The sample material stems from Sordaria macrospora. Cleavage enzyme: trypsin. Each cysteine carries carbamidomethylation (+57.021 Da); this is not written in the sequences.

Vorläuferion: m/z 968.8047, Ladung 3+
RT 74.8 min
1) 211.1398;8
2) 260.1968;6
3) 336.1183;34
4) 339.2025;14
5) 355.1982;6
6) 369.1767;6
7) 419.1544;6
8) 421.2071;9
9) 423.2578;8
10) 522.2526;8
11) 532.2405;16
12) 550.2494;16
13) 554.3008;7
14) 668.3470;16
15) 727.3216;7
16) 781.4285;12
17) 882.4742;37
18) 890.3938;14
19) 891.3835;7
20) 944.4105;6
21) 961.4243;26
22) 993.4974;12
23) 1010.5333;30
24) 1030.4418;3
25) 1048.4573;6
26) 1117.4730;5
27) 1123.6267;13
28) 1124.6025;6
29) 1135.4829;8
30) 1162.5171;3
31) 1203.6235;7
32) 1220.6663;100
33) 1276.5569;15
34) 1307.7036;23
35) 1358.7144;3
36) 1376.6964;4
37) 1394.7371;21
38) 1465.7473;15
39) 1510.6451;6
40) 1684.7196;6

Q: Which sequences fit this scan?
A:
#1 YGDLTPEKEENYASSPLQTLNMYIK - 99%

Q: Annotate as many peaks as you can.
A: 1220.6663 [y10]; 882.4742 [y7]; 336.1183 [b3]; 1010.5333 [y8]; 1307.7036 [y11]; 1394.7371 [y12]; 668.3470 [y5]; 550.2494 [b5]; 532.2405 [b5-H2O]; 1465.7473 [y13]; 1276.5569 [b11]; 339.2025 [int(PLQ)]; 1123.6267 [y9]; 993.4974 [y8-NH3]; 781.4285 [y6]; 423.2578 [y3]; 522.2526 [a5]; 1203.6235 [y10-NH3]; 891.3835 [b16²⁺]; 554.3008 [y4]; 727.3216 [int(PEKEEN)]; 1684.7196 [b15]; 1510.6451 [b13]; 355.1982 [int(PEK)]; 260.1968 [y2]; 1162.5171 [b10]

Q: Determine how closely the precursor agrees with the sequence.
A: The m/z should be 968.8039 in theory, so the error is +0.8 ppm.

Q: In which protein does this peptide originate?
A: ubiquitinyl hydrolase 1 (SMACR_08750, A0A8S9A009), residues 188 to 212.